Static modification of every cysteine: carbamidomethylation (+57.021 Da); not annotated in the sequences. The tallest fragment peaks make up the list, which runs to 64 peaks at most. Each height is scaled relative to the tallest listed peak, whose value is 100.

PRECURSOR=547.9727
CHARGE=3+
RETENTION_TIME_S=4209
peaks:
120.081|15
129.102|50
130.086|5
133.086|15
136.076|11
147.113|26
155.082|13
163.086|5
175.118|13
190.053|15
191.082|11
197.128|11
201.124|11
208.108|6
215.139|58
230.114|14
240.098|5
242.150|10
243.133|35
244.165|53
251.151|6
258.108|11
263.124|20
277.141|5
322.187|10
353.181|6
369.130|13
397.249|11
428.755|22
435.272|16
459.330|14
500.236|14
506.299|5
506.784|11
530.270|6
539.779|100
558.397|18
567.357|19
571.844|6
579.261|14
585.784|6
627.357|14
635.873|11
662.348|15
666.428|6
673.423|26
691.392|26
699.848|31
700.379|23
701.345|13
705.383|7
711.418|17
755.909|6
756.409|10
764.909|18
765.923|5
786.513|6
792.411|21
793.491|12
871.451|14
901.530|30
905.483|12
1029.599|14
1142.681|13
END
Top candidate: LEEQLQDLDVALKK
P(correct): 99%
Other candidates: none
Molecular formula: C72H124N18O25 | Calculated mass: 1640.8985 Da | Precursor mass error: -1.4 ppm | Explained intensity: 39% | Cleavages seen: 11 of 13 | Protein's organism: Homo sapiens | Neutral mass: 1640.896 Da | Residues the ladder does not order: A11-K13
Matched peaks: y1 = 147.113 | y4 = 459.330 | y5 = 558.397 | y6 = 673.423 | y7 = 786.513 | y8 = 901.530 | y9 = 1029.599 | y10 = 1142.681 | y10(2+) = 571.844 | y11(2+) = 635.873 | y13(2+) = 764.909 | b2 = 243.133 | b4 = 500.236 | y1-H2O = 129.102 | y1-NH3 = 130.086 | y9-H2O(2+) = 506.299 | y9-NH3(2+) = 506.784 | y11-NH3(2+) = 627.357 | y12-H2O(2+) = 691.392 | y13-H2O(2+) = 755.909 | y13-NH3(2+) = 756.409 | a2 = 215.139

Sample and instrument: This one is from Homo sapiens. Recorded for this sample: strain: U2OS; treatment: untreated; time: 0 h; extract: His10-SUMO-2 conjugate purification (denaturing). The enzyme used for digestion was trypsin. Note that fragmentation was by HCD.